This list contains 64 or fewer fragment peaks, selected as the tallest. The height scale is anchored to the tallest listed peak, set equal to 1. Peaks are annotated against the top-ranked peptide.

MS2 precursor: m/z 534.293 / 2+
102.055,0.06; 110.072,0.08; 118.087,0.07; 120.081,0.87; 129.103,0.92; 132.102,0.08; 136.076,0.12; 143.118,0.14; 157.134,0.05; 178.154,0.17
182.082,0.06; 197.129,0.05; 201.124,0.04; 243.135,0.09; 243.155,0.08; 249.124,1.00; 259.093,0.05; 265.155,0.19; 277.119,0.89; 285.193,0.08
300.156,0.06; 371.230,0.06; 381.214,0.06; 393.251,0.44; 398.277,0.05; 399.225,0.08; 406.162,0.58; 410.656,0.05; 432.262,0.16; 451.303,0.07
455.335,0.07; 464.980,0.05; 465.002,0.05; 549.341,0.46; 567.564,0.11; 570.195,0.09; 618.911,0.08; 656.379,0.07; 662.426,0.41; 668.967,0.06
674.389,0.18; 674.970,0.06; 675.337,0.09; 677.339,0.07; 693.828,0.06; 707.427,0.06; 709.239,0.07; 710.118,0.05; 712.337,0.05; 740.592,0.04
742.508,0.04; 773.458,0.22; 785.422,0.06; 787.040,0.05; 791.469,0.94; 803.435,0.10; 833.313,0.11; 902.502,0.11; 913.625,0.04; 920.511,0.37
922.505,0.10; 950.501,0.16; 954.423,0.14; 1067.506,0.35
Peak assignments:
m/z 102.055: Imm-E
m/z 118.087: y1
m/z 120.081: Imm-F
m/z 243.135: internal EL
m/z 249.124: a2
m/z 259.093: internal EE
m/z 265.155: y2
m/z 277.119: b2
m/z 285.193: internal GVK
m/z 300.156: internal ELG
m/z 393.251: y3
m/z 398.277: internal LGVK
m/z 399.225: internal ELGV
m/z 406.162: b3
m/z 432.262: internal GVKF
m/z 549.341: y5
m/z 662.426: y6
m/z 675.337: b6
m/z 773.458: y7-H2O
m/z 785.422: b7-H2O
m/z 791.469: y7
m/z 803.435: b7
m/z 902.502: y8-H2O
m/z 920.511: y8
m/z 922.505: a8
m/z 950.501: b8
Best match: FEELGVKFV, 0.99
Chemical formula: C52H78N10O14
Calculated monoisotopic mass: 1066.5699 Da
Bond coverage: 7 of 8
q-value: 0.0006
Taxon: Homo sapiens
Precursor neutral mass: 1066.571 Da

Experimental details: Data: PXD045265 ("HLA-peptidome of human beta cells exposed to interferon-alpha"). The biological source of the sample is Homo sapiens. HLA-I immunoprecipitation with W6/32 antibody, peptides eluted in 10% acetic acid, fractionated by RP-HPLC (odd/even pools), analysed on Ultimate 3000 RSLCnano with Fusion Lumos, C18 column, DDA, label-free. The peptides went into the measurement without being digested by a protease.